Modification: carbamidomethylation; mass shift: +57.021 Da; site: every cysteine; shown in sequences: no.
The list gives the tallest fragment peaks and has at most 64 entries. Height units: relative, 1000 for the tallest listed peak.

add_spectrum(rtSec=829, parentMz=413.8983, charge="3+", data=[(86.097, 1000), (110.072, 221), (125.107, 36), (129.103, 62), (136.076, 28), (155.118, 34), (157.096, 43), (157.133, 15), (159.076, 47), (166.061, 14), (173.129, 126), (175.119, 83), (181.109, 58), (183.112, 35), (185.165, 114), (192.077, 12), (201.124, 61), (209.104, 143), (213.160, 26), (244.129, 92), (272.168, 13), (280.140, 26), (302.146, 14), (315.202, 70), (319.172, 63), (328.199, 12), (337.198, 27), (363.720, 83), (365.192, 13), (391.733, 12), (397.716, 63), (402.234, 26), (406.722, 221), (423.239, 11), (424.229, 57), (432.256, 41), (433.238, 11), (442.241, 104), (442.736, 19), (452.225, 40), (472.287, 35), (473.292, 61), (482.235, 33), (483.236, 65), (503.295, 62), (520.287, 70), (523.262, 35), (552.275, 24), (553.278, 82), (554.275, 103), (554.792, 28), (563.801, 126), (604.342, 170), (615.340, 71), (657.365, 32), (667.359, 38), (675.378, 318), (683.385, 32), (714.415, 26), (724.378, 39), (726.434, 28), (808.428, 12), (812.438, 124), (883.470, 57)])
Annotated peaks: y1 +R at 175.119, y3 +GS at 319.172, y4 +I at 432.256, y5 +A at 503.295, y6 +T at 604.342, y7 +A at 675.378, y8 +H at 812.438, y8++ at 406.722, y9 +A at 883.470, y9++ at 442.241, y11++ +GV at 520.287, y12++ +S at 563.801, b2 +LS at 201.124, b9 at 808.428, y3-NH3 at 302.146, y7-H2O at 657.365, y8-H2O++ at 397.716, y9-H2O++ at 433.238, y12-H2O++ at 554.792, b2-H2O at 183.112, a2 at 173.129, GV-CO internal at 129.103, GV internal at 157.096, AH-CO internal at 181.109, AH internal at 209.104, SGV internal at 244.129, AHA internal at 280.140, GVAH internal at 365.192, immonium L/I at 86.097, immonium H at 110.072
Ranked matches:
- LSGVAHATAIGSR, near certain, 99%
Elemental formula: C52H90N18O17
Calculated monoisotopic mass: 1238.6731 Da

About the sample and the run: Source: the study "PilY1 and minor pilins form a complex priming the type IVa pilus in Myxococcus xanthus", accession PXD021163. Species sampled: Myxococcus xanthus DK 1622. Sample conditions: strain: DK1622 derivative. Protease: trypsin. The instrument was Q Exactive.